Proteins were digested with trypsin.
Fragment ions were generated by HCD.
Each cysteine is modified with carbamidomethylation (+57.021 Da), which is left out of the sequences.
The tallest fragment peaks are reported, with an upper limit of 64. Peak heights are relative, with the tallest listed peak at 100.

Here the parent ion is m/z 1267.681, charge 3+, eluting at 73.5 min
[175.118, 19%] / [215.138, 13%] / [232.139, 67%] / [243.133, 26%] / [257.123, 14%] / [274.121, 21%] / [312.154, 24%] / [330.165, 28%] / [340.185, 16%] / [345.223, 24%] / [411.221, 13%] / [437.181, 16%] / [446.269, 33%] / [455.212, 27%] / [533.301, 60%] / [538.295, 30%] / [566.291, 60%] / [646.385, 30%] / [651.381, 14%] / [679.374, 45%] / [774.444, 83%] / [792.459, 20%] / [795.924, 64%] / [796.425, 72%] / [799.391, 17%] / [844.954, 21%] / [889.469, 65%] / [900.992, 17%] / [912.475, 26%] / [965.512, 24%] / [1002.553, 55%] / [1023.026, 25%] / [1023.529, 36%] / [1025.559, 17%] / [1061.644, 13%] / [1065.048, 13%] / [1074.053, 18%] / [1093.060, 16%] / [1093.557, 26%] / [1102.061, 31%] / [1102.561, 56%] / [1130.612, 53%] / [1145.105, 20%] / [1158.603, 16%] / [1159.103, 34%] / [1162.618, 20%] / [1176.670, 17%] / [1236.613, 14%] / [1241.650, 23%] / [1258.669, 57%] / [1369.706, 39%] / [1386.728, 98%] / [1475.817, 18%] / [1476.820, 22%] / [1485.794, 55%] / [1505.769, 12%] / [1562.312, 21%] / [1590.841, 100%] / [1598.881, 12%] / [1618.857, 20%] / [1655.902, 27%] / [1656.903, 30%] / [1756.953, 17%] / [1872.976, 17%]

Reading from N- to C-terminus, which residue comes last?
Arginine, symbol R.

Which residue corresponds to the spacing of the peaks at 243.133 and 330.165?
The residue mass of serine (S) is 87.032, which matches the gap of 87.032.

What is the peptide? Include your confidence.
1) LESVHIILRDGLEDPLEDTGLVQQQLDQLSTIGR (prob. 0.99)

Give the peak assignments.
1590.841 [b14]; 1386.728 [y12]; 774.444 [y7]; 796.425 [b14^2+i]; 232.139 [y2]; 889.469 [y8]; 795.924 [b14^2]; 566.291 [b5]; 533.301 [y5]; 1258.669 [y11]; 1102.561 [b20^2+i]; 1485.794 [y13]; 1002.553 [y9]; 1130.612 [y10]; 679.374 [b6]; 1369.706 [y12-NH3]; 1023.529 [b18^2+i]; 1159.103 [b21^2+i]; 446.269 [y4]; 1102.061 [b20^2]; 646.385 [y6]; 538.295 [a5]; 1656.903 [y15+i]; 330.165 [b3]; 455.212 [internal LEDP]; 1655.902 [y15]; 243.133 [b2]; 1093.557 [b20-NH3^2]; 1023.026 [b18^2]; 312.154 [b3-H2O]; 965.512 [b17^2]; 345.223 [y3]; 1241.650 [y11-NH3]; 1476.820 [b13+i]; 792.459 [b7]; 175.118 [y1]; 1475.817 [b13]; 900.992 [b16^2]; 1756.953 [y16]; 1176.670 [b10]; 340.185 [internal PLE]; 1158.603 [b21^2]; 1093.060 [b20-H2O^2]; 651.381 [a6]; 257.123 [internal QQ]; 1061.644 [b9]; 411.221 [b4-H2O]; 215.138 [a2]; 1598.881 [y14]; 1505.769 [b27-NH3^2]